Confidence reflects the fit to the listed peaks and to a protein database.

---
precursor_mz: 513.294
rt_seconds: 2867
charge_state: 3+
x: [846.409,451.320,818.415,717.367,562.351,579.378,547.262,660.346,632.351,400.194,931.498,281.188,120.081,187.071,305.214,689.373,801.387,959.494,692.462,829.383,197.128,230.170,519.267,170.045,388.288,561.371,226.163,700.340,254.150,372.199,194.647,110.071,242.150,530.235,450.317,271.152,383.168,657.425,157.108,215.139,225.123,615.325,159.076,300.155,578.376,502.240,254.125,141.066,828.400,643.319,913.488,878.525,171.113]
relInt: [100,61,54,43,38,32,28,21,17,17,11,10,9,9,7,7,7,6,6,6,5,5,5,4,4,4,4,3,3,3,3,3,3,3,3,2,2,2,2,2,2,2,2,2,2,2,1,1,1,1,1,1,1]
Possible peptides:
1. RNEFLGELQK(tmtpro), probability 0.99
PTMs: a TMTpro tag on K10; Molecular formula: C62[13C]7H113N17[15N]2O20; Calculated monoisotopic mass: 1536.8585 Da; Backbone bonds with an ion: 8 of 9; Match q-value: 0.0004; Observed mass: 1536.860 Da
Annotated peaks:
451.32  y1
226.16  y1++
579.38  y2
692.46  y3
878.53  y5
271.15  b2
400.19  b3
547.26  b4
660.35  b5
717.37  b6
846.41  b7
959.49  b8
561.37  y2-H2O
562.35  y2-NH3
254.13  b2-NH3
383.17  b3-NH3
530.24  b4-NH3
643.32  b5-NH3
700.34  b6-NH3
828.40  b7-H2O
829.38  b7-NH3
372.20  a3
519.27  a4
632.35  a5
689.37  a6
818.42  a7
931.50  a8
159.08  int GE-CO
171.11  int LG
187.07  int GE
242.15  int LQ
300.16  int LGE
120.08  imm F
305.21  cleaved tag

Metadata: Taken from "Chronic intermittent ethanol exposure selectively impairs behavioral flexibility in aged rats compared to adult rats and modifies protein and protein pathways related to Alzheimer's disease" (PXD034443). The sample originates from Rattus norvegicus. Sample conditions: material: hippocampus; time: young adult (8 weeks old at start); tmt mix: ethanol gavage and water gavage rats; fraction: 20. Peptides were produced with trypsin as the protease. Run on Q Exactive HF.